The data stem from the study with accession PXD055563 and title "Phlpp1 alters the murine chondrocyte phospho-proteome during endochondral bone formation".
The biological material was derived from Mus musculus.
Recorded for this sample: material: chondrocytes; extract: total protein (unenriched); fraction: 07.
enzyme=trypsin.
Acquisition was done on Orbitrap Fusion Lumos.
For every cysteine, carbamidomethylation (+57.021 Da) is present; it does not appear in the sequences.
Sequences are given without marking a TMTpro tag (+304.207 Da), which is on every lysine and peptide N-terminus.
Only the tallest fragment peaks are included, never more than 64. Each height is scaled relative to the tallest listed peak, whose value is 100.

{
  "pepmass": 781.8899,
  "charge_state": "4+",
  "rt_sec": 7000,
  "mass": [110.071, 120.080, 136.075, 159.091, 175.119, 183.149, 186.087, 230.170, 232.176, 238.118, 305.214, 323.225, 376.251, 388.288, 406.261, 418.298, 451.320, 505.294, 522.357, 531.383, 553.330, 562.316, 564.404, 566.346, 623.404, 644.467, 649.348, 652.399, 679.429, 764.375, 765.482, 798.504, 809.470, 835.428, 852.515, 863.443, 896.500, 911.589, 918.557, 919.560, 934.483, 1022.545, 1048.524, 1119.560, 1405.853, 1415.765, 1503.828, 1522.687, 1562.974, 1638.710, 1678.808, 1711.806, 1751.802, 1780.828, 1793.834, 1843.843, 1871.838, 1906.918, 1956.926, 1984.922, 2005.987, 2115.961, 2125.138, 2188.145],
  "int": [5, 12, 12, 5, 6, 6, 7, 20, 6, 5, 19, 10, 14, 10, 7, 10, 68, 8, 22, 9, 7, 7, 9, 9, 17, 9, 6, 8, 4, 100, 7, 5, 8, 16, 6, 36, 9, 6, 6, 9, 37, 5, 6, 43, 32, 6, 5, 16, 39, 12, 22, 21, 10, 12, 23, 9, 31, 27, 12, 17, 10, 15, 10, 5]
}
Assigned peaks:
| m/z | ion |
|---|---|
| 451.32 | y1 +K |
| 522.36 | y2 +A |
| 623.40 | y3 +T |
| 809.47 | y5 +GE |
| 896.50 | y6 +S |
| 1678.81 | y13 |
| 1793.83 | y14 +D |
| 1906.92 | y15 +L |
| 2005.99 | y16 +V |
| 376.25 | b1 +A |
| 505.29 | b2 +E |
| 562.32 | b3 +G |
| 649.35 | b4 +S |
| 764.38 | b5 +D |
| 863.44 | b6 +V |
| 934.48 | b7 +A |
| 1048.52 | b8 +N |
| 1119.56 | b9 +A |
| 1711.81 | b15 |
| 1871.84 | b16 +C |
| 1984.92 | b17 +I |
| 2115.96 | b18 +M |
| 1843.84 | a16 |
| 1956.93 | a17 |
| 186.09 | internal AN |
| 305.21 | cleaved tag |
Candidates:
1. AEGSDVANAVLDGADCIMLSGETAK, carrying a sodium ion in place of a proton (+21.982 Da) at an undetermined site, 0.90
From protein: Pyruvate kinase PKM (Pkm, P52480); Position in protein: 343-367; Taxon: Mus musculus